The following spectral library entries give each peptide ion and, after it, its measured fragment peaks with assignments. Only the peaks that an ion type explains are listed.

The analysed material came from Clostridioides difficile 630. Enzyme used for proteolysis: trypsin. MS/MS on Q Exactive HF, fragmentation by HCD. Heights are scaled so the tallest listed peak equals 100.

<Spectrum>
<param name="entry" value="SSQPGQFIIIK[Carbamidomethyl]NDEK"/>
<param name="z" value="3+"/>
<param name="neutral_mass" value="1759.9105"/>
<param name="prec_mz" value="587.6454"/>
<mass_to_charge>101.071 102.056 120.081 129.103 130.087 147.077 147.113 155.082 157.061 175.071 186.088 216.098 258.145 276.156 283.140 285.118 333.157 402.216 415.193 430.209 505.226 515.300 543.295 656.381 673.321 690.342 729.902 803.426 916.509 1029.594 1176.670</mass_to_charge>
<height>100 14 17 27 17 21 23 9 20 17 14 11 31 23 63 18 9 20 8 34 21 16 20 11 10 40 27 50 65 29 21</height>
<ann>"Q immonium" "E immonium" "F immonium" "y1-H2O" "y1-NH3" "a2" "y1" "internal PG" "b2-H2O" "b2" "internal GQ" "internal SQ" "y2-H2O" "y2" "internal QPG" "b3-H2O" "internal GQF" "y6^2+" "internal K[Carbamidomethyl]ND" "internal PGQF" "y4" "y8^2+" "internal PGQFI" "internal PGQFII" "y5-NH3" "y5" "y12^2+" "y6" "y7" "y8" "y9"</ann>
</Spectrum>
Match confidence: good, 90%

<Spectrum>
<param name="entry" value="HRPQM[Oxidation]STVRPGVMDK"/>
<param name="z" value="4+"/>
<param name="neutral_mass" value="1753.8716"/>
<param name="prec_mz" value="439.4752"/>
<mass_to_charge>104.053 110.072 129.102 130.087 147.113 147.588 198.124 226.118 244.128 245.115 247.075 254.153 260.144 262.139 277.141 294.167 333.662 393.181 421.886 423.477 423.727 451.249 454.908 500.218 501.773 519.279 536.933 537.263 545.290 549.268 632.326 646.322 681.854</mass_to_charge>
<height>44 71 81 100 61 21 6 33 6 6 13 7 26 23 35 32 12 5 7 64 91 12 18 14 14 17 12 15 21 6 15 13 34</height>
<ann>"M immonium" "H immonium" "y1-H2O" "y1-NH3" "y1" "b2^2+" "internal PQ-CO" "internal PQ" "y2-H2O" "y2-NH3" "internal MD" "internal PGV" "b4^2+" "y2" "b2-NH3" "b2" "b5^2+" "y3" "b11^3+" "p-CH4SO^4+" "p-CH4SO^4+ isotope" "y8^2+" "b12^3+" "internal PGVMD" "y9^2+" "b4" "b14^3+" "b14^3+ isotope" "y10^2+" "y5" "b11^2+" "y6" "b12^2+"</ann>
</Spectrum>
Match confidence: firm, 99%

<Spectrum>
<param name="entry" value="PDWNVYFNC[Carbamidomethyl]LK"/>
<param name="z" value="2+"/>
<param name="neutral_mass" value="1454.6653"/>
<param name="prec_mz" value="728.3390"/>
<mass_to_charge>120.081 129.102 130.087 133.044 136.076 147.112 159.092 185.093 213.087 214.119 260.198 274.121 275.082 283.144 301.130 302.113 311.140 399.165 420.229 422.150 496.188 513.209 515.229 534.271 584.281 612.282 681.341 844.403 943.483 1057.510 1243.595 1358.606</mass_to_charge>
<height>39 39 17 8 100 25 76 40 72 6 14 7 6 18 15 6 14 22 32 6 22 35 7 37 15 20 41 97 30 33 7 14</height>
<ann>"F immonium" "y1-H2O" "y1-NH3" "C(cam) immonium" "Y immonium" "y1" "W immonium" "a2" "b2" "internal NV" "y2" "internal C[Carbamidomethyl]L" "internal NC[Carbamidomethyl]" "internal YF-CO" "internal WN" "internal DW" "internal YF" "b3" "y3" "internal FNC[Carbamidomethyl]" "b4-NH3" "b4" "internal DWNV" "y4" "a5" "b5" "y5" "y6" "y7" "y8" "y9" "y10"</ann>
</Spectrum>
Match confidence: firm, 99%

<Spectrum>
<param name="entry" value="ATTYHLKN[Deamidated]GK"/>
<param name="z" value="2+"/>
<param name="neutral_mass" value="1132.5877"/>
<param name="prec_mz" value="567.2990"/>
<mass_to_charge>110.072 129.102 130.087 136.076 145.097 147.113 155.081 173.092 186.124 204.135 256.129 319.162 402.176 414.216 430.735 447.257 472.251 481.258 546.267 556.242 558.296 560.338 574.264 687.342 697.399 860.454 930.463 961.510</mass_to_charge>
<height>35 100 28 38 26 40 14 23 11 79 35 76 14 10 8 23 27 9 15 8 14 24 26 15 34 8 7 14</height>
<ann>"H immonium" "y1-H2O" "y1-NH3" "Y immonium" "a2" "y1" "b2-H2O" "b2" "y2-H2O" "y2" "b3-H2O" "y3" "internal TYH" "internal YHL" "y7^2+" "y4" "y8-H2O^2+" "y8^2+" "a5" "b5-H2O" "p-H2O^2+" "y5" "b5" "b6" "y6" "y7" "b8" "y8"</ann>
</Spectrum>
Match confidence: firm, 99%